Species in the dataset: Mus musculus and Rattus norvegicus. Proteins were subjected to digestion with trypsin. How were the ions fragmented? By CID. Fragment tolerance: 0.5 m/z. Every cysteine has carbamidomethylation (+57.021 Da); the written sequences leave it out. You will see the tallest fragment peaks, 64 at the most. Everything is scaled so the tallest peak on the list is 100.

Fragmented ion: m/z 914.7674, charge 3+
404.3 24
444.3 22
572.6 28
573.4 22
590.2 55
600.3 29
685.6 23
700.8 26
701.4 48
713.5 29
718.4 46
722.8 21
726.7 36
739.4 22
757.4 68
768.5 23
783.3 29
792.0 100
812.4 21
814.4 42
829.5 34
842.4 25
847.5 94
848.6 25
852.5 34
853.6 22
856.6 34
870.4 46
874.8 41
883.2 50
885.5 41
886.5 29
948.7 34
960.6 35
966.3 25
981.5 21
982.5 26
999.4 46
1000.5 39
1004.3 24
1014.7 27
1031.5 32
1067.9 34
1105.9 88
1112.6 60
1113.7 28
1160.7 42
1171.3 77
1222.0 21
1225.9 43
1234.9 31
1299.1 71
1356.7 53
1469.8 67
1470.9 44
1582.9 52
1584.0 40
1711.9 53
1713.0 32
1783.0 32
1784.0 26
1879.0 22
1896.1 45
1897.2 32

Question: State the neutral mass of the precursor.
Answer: The value is 2741.280 Da, the product of (m/z − 1.00728) and 3.

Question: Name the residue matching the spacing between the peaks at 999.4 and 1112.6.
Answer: Taking the difference yields 113.2, in agreement with leucine or isoleucine (L/I), residue mass 113.1.

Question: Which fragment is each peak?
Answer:
* 404.3 = y3
* 718.4 = y6
* 847.5 = y7
* 960.6 = y8
* 1031.5 = y9
* 1160.7 = y10
* 1171.3 = y20^2+
* 1222.0 = y21^2+
* 757.4 = b6
* 870.4 = b7
* 999.4 = b8
* 1112.6 = b9
* 1356.7 = b11
* 1469.8 = b12
* 1582.9 = b13
* 792.0 = b13^2+
* 1711.9 = b14
* 856.6 = b14^2+
* 1783.0 = b15
* 1896.1 = b16
* 948.7 = b16^2+
* 1105.9 = b19^2+
* 1234.9 = b21^2+
* 1299.1 = b22^2+
* 739.4 = b6-18
* 852.5 = b7-18
* 981.5 = b8-18
* 982.5 = b8-17
* 883.2 = b15-18^2+
* 1879.0 = b16-17
* 1004.3 = b17-18^2+
* 600.3 = a5
* 842.4 = a7
* 848.6 = y7 M+1
* 853.6 = b7-18 M+1
* 1113.7 = b9 M+1
* 1470.9 = b12 M+1
* 1584.0 = b13 M+1
* 1713.0 = b14 M+1
* 1784.0 = b15 M+1
* 1897.2 = b16 M+1

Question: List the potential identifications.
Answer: WNTPEELELDELLEAIEQGEEKQ
Estimated probability: 99%